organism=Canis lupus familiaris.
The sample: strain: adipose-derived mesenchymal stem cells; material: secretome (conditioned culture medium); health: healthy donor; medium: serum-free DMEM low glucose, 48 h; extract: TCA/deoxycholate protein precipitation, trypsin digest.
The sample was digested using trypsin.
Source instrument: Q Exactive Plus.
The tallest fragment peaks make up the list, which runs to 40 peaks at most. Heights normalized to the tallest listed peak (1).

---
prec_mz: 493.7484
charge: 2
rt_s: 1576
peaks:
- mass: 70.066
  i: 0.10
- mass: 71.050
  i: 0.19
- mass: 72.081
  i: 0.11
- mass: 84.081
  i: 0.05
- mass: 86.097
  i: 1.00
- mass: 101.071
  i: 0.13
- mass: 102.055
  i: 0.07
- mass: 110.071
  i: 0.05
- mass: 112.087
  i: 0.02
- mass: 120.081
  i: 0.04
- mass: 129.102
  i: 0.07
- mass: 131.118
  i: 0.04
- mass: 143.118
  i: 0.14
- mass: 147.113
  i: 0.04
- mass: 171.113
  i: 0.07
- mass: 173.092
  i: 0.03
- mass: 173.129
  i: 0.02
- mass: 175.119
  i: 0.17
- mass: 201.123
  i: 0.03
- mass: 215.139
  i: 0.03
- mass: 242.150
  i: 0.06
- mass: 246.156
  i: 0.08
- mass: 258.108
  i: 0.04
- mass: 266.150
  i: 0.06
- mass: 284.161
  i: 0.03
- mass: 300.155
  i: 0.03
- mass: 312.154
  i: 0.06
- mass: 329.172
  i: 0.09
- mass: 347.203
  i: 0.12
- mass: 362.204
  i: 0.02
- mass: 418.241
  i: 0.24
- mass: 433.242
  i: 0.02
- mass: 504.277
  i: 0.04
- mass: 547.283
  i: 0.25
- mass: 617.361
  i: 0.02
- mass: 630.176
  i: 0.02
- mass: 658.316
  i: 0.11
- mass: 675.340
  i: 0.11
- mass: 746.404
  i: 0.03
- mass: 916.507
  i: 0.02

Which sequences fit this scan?
DVPQEDRK (confidence 0.95)

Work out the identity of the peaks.
70.066 → Imm-P
72.081 → Imm-V
84.081 → Imm-K-NH3
101.071 → Imm-Q
102.055 → Imm-E
112.087 → Imm-R-NH3
129.102 → y1-H2O
147.113 → y1
284.161 → a3
312.154 → b3
329.172 → y5-H2O 2+
418.241 → y3
547.283 → y4
658.316 → y5-NH3
675.340 → y5

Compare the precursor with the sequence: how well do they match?
The error is -0.6 ppm, given a calculated m/z of 493.7487.

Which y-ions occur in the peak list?
y1, y3, y4 and y5.

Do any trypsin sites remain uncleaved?
Cleavage did not occur after R7; the total is 1.